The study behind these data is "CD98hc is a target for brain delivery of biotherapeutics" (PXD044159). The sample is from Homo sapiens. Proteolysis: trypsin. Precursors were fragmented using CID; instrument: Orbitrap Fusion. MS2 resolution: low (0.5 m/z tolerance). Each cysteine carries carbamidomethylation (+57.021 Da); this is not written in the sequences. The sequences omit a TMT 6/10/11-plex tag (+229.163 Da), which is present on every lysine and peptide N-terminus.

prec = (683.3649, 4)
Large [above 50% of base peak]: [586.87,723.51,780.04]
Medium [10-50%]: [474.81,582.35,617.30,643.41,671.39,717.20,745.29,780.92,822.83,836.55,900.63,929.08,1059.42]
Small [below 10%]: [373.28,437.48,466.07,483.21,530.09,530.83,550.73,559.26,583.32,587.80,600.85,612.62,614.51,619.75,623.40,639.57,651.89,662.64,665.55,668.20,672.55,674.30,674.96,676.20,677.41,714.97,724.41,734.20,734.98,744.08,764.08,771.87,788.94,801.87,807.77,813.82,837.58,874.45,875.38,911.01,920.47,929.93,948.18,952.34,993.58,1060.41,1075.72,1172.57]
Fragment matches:
483.21	b3
582.35	b4
583.32	b4 iso1
586.87	b9^2+
619.75	y16^3+
643.41	b10^2+
717.20	y18^3+
723.51	y12^2+
745.29	b5
780.04	y13^2+
836.55	y14^2+
874.45	b6
875.38	b6 iso1
900.63	y15^2+
929.08	y16^2+
993.58	y17^2+
1059.42	b8
1060.41	b8 iso1
1172.57	b9
Sequence: PGVVYEGQLISIQQYGHQEVTR, 0.99
Molecular formula: C119[13C]4H193N32[15N]O37 | Calculated monoisotopic mass: 2729.4340 Da | Precursor mass error: -1.3 ppm | Share of listed intensity explained: 59% | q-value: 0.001 | Protein match: Fibronectin (FN1, P02751) | Location: 673-694 | Protein's organism: Homo sapiens | Precursor neutral mass: 2729.430 Da | Order not fixed by the main ion series: P1-V3, S11-R22